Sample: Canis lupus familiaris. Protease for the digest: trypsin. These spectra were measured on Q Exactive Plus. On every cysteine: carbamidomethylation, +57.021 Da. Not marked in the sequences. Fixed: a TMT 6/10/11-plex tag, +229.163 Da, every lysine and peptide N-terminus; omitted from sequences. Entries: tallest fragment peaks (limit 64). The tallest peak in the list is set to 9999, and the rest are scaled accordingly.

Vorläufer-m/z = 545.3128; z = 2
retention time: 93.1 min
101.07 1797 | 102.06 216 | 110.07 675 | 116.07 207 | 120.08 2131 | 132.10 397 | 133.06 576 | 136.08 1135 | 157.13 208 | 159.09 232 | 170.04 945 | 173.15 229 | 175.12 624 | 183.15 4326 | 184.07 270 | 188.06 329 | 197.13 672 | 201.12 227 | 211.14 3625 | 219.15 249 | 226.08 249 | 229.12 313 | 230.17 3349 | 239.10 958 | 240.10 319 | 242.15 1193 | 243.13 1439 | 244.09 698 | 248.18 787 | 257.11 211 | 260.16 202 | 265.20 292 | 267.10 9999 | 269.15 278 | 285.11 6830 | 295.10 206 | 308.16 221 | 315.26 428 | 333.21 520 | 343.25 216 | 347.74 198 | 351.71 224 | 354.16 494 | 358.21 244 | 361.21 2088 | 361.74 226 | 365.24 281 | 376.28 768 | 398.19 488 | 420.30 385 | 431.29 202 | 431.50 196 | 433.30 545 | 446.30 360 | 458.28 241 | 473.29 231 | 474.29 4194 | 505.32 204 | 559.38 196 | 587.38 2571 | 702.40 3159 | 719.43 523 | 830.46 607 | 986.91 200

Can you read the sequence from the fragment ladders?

Precursor (2+) at m/z 545.3128: neutral mass 1088.611 Da.

b fragments, read from the N-terminus, starting with one proton (1.007):
b1 361.21: +360.20 = M with the terminal +229.16
b2 474.29: +113.08 = L/I
b3 587.38: +113.09 = L/I
b4 702.40: +115.02 = D
b5 830.46: +128.06 = Q
Final b -> MH+ less water: 241.15 = a mass that would fit L/I + Q

The steps fix MLLDQ(241.15 Da), where a mass stands for residues that they leave open. Each L may be isoleucine.

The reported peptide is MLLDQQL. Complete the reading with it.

The gap of 241.15 is QL, calculated 241.143.
Peptide mass: 1088.610 Da (calculated).

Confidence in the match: 0.99
Identified fragments: imm. Q 101.07 | y1 132.10 | whole tag 230.17 | y2-H2O 242.15 | y2-NH3 243.13 | y2 260.16 | a1 333.21 | b1 361.21 | a2 446.30 | b2 474.29 | a3 559.38 | b3 587.38 | b4 702.40 | b5 830.46